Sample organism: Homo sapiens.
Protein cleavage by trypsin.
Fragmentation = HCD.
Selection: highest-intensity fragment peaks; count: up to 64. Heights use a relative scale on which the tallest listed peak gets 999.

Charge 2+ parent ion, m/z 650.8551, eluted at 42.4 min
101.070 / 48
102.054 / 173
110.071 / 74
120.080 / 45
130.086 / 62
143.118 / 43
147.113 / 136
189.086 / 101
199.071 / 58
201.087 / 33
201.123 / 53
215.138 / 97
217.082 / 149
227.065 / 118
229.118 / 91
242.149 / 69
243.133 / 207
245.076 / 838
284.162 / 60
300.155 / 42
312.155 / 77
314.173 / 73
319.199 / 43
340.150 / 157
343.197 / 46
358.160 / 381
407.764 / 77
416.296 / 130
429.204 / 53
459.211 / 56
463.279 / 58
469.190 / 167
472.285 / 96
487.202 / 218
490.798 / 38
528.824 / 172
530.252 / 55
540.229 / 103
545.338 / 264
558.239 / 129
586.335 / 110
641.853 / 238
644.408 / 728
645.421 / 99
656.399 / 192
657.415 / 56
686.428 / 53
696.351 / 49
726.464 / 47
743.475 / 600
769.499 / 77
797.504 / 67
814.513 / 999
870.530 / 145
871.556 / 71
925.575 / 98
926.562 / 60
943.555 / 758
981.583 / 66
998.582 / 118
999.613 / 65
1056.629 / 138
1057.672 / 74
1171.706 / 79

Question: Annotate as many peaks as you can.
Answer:
| m/z | ion |
|---|---|
| 147.113 | y1 +K |
| 416.296 | y3 +RL |
| 545.338 | y4 +E |
| 644.408 | y5 +V |
| 743.475 | y6 +V |
| 814.513 | y7 +A |
| 407.764 | y7^2+ |
| 943.555 | y8 +E |
| 472.285 | y8^2+ |
| 1056.629 | y9 +L |
| 528.824 | y9^2+ |
| 586.335 | y10^2+ +D |
| 245.076 | b2 +ED |
| 358.160 | b3 +L |
| 487.202 | b4 +E |
| 558.239 | b5 +A |
| 130.086 | y1-17 |
| 463.279 | y8-18^2+ |
| 227.065 | b2-18 |
| 340.150 | b3-18 |
| 469.190 | b4-18 |
| 540.229 | b5-18 |
| 102.054 | a1 |
| 217.082 | a2 |
| 459.211 | a4 |
| 641.853 | parent-18^2+ |
| 201.087 | internal-EA |
| 201.123 | internal-DL-28 |
| 215.138 | internal-LE-28 |
| 229.118 | internal-DL |
| 243.133 | internal-LE |
| 300.155 | internal-EAV |
| 314.173 | internal-LEA |

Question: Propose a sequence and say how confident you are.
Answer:
1. EDLEAVVERLK - 0.99

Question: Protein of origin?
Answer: Tumor necrosis factor alpha-induced protein 2 (TNFAIP2, Q03169), residues 226 to 236.

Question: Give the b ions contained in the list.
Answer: b2, b3, b4 and b5.

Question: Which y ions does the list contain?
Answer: y1, y3, y4, y5, y6, y7, y8, y9 and y10.